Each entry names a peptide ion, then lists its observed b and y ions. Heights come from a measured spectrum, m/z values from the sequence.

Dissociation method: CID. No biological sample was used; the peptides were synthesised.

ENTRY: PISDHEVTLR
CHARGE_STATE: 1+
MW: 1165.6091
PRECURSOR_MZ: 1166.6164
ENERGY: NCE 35
m/e  Int. (%)  annotation
488.3191  10.0  y4
550.2620  2.0  b5
617.3617  1.0  y5
679.3046  7.0  b6
754.4206  100.0  y6
778.3730  8.0  b7
869.4476  2.0  y7
879.4207  4.0  b8
956.4796  3.0  y8
992.5048  9.0  b9
1069.5636  1.0  y9

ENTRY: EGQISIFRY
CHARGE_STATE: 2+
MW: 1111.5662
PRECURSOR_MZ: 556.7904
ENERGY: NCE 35
m/e  Int. (%)  annotation
182.0812  9.0  y1
315.1299  16.0  b3
338.1823  22.0  y2
428.2140  12.0  b4
463.7584  3.0  y7++
466.2534  20.0  b8++
485.2507  67.0  y3
492.2691  2.0  y8++
515.2460  5.0  b5
598.3348  39.0  y4
628.3301  5.0  b6
685.3668  100.0  y5
775.3985  2.0  b7
798.4509  25.0  y6
931.4996  7.0  b8

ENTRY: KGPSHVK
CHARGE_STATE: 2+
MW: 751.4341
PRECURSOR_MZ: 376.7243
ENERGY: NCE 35
m/e  Int. (%)  annotation
147.1128  15.6  y1
186.1237  6.7  b2
235.6397  4.4  y4++
246.1812  8.9  y2
254.1373  2.2  b5++
283.1765  4.4  b3
284.1661  6.7  y5++
303.6715  6.7  b6++
312.6768  8.9  y6++
370.2085  20.0  b4
470.2722  4.4  y4
507.2674  15.6  b5
567.3250  24.4  y5
606.3358  53.3  b6
624.3464  100.0  y6

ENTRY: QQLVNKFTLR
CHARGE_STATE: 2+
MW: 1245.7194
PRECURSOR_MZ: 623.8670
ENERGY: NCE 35
m/e  Int. (%)  annotation
257.1244  11.5  b2
288.2030  8.2  y2
356.2110  1.6  b6++
370.2085  13.1  b3
389.2507  83.6  y3
429.7452  22.9  b7++
439.2664  6.6  y7++
469.2769  6.6  b4
495.8084  27.9  y8++
536.3191  60.6  y4
559.8376  19.7  y9++
583.3198  13.1  b5
664.4141  34.4  y5
711.4148  4.9  b6
778.4570  100.0  y6
858.4832  4.9  b7
877.5254  59.0  y7
959.5309  3.3  b8
990.6095  68.8  y8
1072.6150  11.5  b9
1118.6681  6.6  y9

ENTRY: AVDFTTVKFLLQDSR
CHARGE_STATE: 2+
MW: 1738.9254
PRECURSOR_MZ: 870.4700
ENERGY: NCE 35
m/e  Int. (%)  annotation
262.1510  21.4  y2
286.1397  4.8  b3
377.1779  4.8  y3
431.7371  3.6  b8++
433.2082  4.8  b4
503.7876  2.4  y8++
505.2365  10.7  y4
534.2559  4.8  b5
553.3218  2.4  y9++
603.8457  2.4  y10++
618.3206  27.4  y5
635.3035  10.7  b6
654.3695  9.5  y11++
682.3846  4.8  b12++
727.9037  40.5  y12++
731.4046  34.5  y6
734.3719  17.9  b7
739.8981  8.3  b13++
783.4141  31.0  b14++
785.4172  34.5  y13++
834.9514  21.4  y14++
862.4669  3.6  b8
878.4730  61.9  y7
1006.5680  100.0  y8
1009.5353  17.9  b9
1105.6365  29.8  y9
1122.6194  13.1  b10
1206.6841  27.4  y10
1235.7035  8.3  b11
1307.7318  19.0  y11
1363.7620  3.6  b12
1454.8002  13.1  y12
1478.7889  41.7  b13
1565.8210  3.6  b14
1569.8271  2.4  y13

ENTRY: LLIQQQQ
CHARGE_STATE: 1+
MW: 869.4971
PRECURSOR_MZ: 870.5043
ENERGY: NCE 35
m/e  Int. (%)  annotation
275.1350  4.0  y2
340.2595  2.0  b3
403.1936  13.0  y3
468.3181  13.0  b4
531.2521  26.0  y4
596.3766  51.0  b5
644.3362  33.0  y5
724.4352  100.0  b6
757.4203  2.0  y6

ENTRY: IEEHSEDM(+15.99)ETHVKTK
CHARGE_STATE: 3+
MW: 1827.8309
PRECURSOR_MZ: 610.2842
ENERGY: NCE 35
m/e  Int. (%)  annotation
243.1339  24.6  b2
248.1605  7.0  y2
306.6950  3.5  y5++
357.2189  10.5  y6++
372.1765  7.0  b3
376.2554  7.0  y3
475.3239  12.3  y4
495.2579  42.1  y8++
509.2354  15.8  b4
552.7713  14.0  y9++
558.7111  5.3  b9++
596.2675  10.5  b5
660.8087  50.9  y11++
677.7644  17.5  b11++
713.4304  14.0  y6
725.3101  5.3  b6
727.2986  19.3  b12++
729.3381  56.2  y12++
791.3461  40.4  b13++
793.8594  100.0  y13++
840.3370  35.1  b7
841.8699  24.6  b14++
842.4730  22.8  y7
858.3807  35.1  y14++
987.3724  1.8  b8
1116.4150  5.3  b9

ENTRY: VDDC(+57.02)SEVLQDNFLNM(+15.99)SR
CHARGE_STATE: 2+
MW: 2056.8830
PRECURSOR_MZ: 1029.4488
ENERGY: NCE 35
m/e  Int. (%)  annotation
409.1864  6.0  y3
490.1602  3.0  b4
506.7295  1.0  y8++
523.2293  31.0  y4
577.1923  1.0  b5
627.3008  2.0  y10++
636.3134  23.0  y5
706.2349  17.0  b6
783.3818  20.0  y6
784.8723  6.0  y13++
805.3033  26.0  b7
864.8876  5.0  y14++
897.4247  31.0  y7
918.3873  26.0  b8
922.4011  6.0  y15++
979.9146  1.0  y16++
1012.4517  75.0  y8
1046.4459  10.0  b9
1140.5103  83.0  y9
1161.4729  13.0  b10
1253.5942  100.0  y10
1275.5157  7.0  b11
1352.6627  32.0  y11
1422.5842  15.0  b12
1481.7053  7.0  y12
1535.6682  15.0  b13
1568.7373  6.0  y13
1649.7112  5.0  b14
1796.7466  4.0  b15
1883.7786  2.0  b16

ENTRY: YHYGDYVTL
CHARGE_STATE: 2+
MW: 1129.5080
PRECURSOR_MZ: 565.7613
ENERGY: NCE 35
m/e  Int. (%)  annotation
233.1496  50.0  y2
301.1295  3.0  b2
332.2180  3.0  y3
449.6901  5.0  b7++
464.1928  1.0  b3
495.2813  5.0  y4
500.2140  85.0  b8++
521.2143  2.0  b4
636.2413  4.0  b5
799.3046  8.0  b6
830.3931  2.0  y7
898.3730  100.0  b7
999.4207  32.0  b8

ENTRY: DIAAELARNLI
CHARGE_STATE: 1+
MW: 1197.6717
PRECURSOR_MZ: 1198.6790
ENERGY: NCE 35
m/e  Int. (%)  annotation
500.2351  3.0  b5
515.3300  1.0  y4
586.3671  3.0  y5
613.3192  3.0  b6
684.3563  2.0  b7
699.4512  16.0  y6
828.4938  1.0  y7
840.4574  10.0  b8
899.5309  2.0  y8
954.5003  8.0  b9
970.5680  10.0  y9
1067.5844  7.0  b10
1083.6521  100.0  y10

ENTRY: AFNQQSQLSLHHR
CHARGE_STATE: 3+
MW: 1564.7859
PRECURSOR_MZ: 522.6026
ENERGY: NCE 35
m/e  Int. (%)  annotation
219.1128  6.0  b2
325.1801  1.0  y5++
333.1557  1.0  b3
381.7221  1.0  y6++
461.2143  2.0  b4
489.2674  9.0  y8++
553.2967  10.0  y9++
589.2729  2.0  b5
617.3260  14.0  y10++
674.3475  100.0  y11++
676.3049  1.0  b6
747.8817  2.0  y12++